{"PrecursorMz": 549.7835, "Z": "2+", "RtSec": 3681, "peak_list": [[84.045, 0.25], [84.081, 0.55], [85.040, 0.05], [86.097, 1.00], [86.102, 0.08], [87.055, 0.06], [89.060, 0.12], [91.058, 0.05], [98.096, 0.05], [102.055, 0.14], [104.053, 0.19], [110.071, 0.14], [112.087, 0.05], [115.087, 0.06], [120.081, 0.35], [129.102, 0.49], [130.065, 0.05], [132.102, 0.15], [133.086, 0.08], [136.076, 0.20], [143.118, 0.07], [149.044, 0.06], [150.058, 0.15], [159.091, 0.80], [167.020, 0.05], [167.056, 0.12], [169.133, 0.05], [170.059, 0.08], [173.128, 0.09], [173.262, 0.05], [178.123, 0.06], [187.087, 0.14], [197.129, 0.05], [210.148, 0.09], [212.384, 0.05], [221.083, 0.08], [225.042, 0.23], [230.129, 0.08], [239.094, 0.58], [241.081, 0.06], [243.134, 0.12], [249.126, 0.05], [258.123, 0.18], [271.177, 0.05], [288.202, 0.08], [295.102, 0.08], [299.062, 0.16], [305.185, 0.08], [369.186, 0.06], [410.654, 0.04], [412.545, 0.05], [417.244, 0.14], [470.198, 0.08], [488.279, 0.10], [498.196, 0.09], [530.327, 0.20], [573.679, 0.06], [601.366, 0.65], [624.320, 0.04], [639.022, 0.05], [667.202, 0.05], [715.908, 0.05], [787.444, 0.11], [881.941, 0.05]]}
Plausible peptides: {"[-17.0265]-QEAWALERL": 0.99}
Chemical formula: C50H75N13O15; Matched intensity: 39%; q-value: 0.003; From protein: Rho family-interacting cell polarization regulator 1 (RIPOR1, Q6ZS17); Species: Homo sapiens; Precursor neutral mass: 1097.552 Da
Identified fragments: 86.097 imm. L/I, 159.091 imm. W, 601.366 y(5), 84.045 a(1), 530.327 y(4), 132.102 y(1), 102.055 imm. E, 417.244 y(3), 787.444 y(6), 498.196 b(4), 288.202 y(2), 241.081 b(2), 112.087 imm. R-NH3, 271.177 y(2)-NH3

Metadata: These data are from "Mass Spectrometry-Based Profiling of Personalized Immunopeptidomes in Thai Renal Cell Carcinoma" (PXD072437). The sample was taken from Homo sapiens. Immunopeptidomes of renal cell carcinoma tumours from 13 patients were profiled to find tumour-specific HLA class I ligands and neoantigens. Patient exome sequencing gave personalised protein databases. Peptides were identified by database search and de novo sequencing, and each tumour's peptides were fractionated and run as a fraction series. Sample details: material: kidney tumour tissue; clinical group: renal cell carcinoma; extract: HLA class I immunopeptides (W6/32 immunoprecipitation); fraction: 6. Undigested sample; no protease applied. Instrument | Q Exactive HF.